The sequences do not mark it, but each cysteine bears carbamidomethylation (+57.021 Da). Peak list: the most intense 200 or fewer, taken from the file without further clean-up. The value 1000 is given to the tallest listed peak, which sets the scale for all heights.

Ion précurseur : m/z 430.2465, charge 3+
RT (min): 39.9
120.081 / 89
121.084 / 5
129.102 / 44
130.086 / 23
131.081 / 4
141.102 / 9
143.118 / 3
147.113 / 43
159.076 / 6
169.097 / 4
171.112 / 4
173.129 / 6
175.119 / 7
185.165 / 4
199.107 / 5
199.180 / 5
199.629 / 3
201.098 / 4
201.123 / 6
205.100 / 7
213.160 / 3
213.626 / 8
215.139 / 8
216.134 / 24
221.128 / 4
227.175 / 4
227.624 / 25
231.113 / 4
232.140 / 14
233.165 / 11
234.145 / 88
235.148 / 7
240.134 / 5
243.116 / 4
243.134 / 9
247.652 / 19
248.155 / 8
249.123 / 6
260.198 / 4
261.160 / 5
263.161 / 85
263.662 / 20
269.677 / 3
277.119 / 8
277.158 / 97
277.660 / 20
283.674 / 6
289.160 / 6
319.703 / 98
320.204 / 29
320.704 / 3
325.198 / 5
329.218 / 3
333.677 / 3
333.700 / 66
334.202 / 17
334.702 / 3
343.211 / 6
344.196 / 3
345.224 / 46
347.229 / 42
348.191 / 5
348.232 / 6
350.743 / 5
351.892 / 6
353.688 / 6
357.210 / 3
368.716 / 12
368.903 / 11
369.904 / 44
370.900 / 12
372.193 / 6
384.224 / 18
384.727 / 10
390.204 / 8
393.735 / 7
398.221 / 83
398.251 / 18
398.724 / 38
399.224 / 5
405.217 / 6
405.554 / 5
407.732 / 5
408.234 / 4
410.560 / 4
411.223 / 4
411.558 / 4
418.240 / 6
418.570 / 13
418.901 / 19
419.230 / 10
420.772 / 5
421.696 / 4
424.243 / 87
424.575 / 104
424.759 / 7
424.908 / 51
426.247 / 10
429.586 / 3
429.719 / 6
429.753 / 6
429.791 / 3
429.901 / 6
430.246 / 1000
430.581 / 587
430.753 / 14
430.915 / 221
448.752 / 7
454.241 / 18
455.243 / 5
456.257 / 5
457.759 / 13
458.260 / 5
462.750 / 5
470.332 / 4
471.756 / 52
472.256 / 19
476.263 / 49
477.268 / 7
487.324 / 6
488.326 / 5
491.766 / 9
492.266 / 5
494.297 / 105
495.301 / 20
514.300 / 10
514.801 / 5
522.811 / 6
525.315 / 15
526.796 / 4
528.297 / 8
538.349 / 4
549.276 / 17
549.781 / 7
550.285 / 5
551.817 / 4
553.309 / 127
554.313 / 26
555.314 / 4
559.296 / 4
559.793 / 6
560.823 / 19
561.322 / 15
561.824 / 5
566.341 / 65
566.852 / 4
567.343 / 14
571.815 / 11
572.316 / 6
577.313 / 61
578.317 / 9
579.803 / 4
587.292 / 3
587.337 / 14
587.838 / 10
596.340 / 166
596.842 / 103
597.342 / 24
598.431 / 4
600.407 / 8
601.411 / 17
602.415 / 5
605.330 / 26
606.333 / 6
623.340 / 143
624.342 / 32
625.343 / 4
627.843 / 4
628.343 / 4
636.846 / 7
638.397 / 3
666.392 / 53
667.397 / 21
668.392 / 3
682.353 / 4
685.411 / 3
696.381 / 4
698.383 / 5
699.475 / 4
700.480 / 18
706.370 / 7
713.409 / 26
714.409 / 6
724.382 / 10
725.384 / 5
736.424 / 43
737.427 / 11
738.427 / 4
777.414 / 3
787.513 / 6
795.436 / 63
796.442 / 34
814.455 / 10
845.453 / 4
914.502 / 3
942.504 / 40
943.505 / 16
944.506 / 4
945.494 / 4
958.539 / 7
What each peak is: y1+ +K at 147.113; y2+ +S at 234.145; y3+ +L at 347.229; y4+ +F at 494.297; y4++ at 247.652; y5+ +E at 623.340; y6+ +L at 736.424; y6++ at 368.716; y9++ +REV at 560.823; y10++ +A at 596.340; b2+ +PA at 169.097; b3+ +R at 325.198; b4+ +E at 454.241; b4++ at 227.624; b5+ +V at 553.309; b5++ at 277.158; b6+ +L at 666.392; b6++ at 333.700; b7+ +E at 795.436; b7++ at 398.221; b8+ +F at 942.504; b8++ at 471.756; b9++ +L at 528.297; b10++ +S at 571.815; y1-H2O+ at 129.102; y1-NH3+ at 130.086; y2-H2O+ at 216.134; y3-H2O+ at 329.218; y5-H2O+ at 605.330; y9-H2O++ at 551.817; y10-H2O++ at 587.337; b8-H2O++ at 462.750; a2+ at 141.102; a4+ at 426.247; a5+ at 525.315; a6+ at 638.397; precursor-H2O+++ at 424.243; precursor-NH3+++ at 424.575; precursor+++ at 430.246; LS-CO internal at 173.129; VL-CO internal at 185.165; LS internal at 201.123; VL internal at 213.160; LE-CO internal at 215.139; FL-CO internal at 233.165; LE internal at 243.134; EF-CO internal at 249.123; FL internal at 261.160; EF internal at 277.119; FLS internal at 348.191; LEF-H2O internal at 372.193; LEF internal at 390.204; AREV internal at 456.257; F immonium at 120.081; F immonium isotope at 121.084; y2+ isotope at 235.148; y4++ isotope at 248.155; b5++ isotope at 277.660; b6++ isotope at 334.202; b6++ 2nd isotope at 334.702; y3+ isotope at 348.232; b7++ isotope at 398.724; b7++ 2nd isotope at 399.224; precursor-NH3+++ isotope at 424.908; precursor+++ isotope at 430.581; precursor+++ 2nd isotope at 430.915; b4+ isotope at 455.243; b8++ isotope at 472.256; y4+ isotope at 495.301; b5+ isotope at 554.313; b5+ 2nd isotope at 555.314; y9++ isotope at 561.322; y9++ 2nd isotope at 561.824; b10++ isotope at 572.316; y10-H2O++ isotope at 587.838; y10++ isotope at 596.842; y10++ 2nd isotope at 597.342; y5-H2O+ isotope at 606.333; y5+ isotope at 624.342; y5+ 2nd isotope at 625.343; b6+ isotope at 667.397; y6+ isotope at 737.427; y6+ 2nd isotope at 738.427; b7+ isotope at 796.442; b8+ isotope at 943.505; b8+ 2nd isotope at 944.506
Call: PAREVLEFLSK
Match confidence: very high
Elemental formula: C59H97N15O17
Mass error: -0.8 ppm
Explained intensity: 78%
Measured neutral mass: 1287.718 Da
Residues whose order the peaks leave open: none

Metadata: Recorded for this sample: run type: standard. Acquired with HCD fragmentation. Source: synthetic peptides.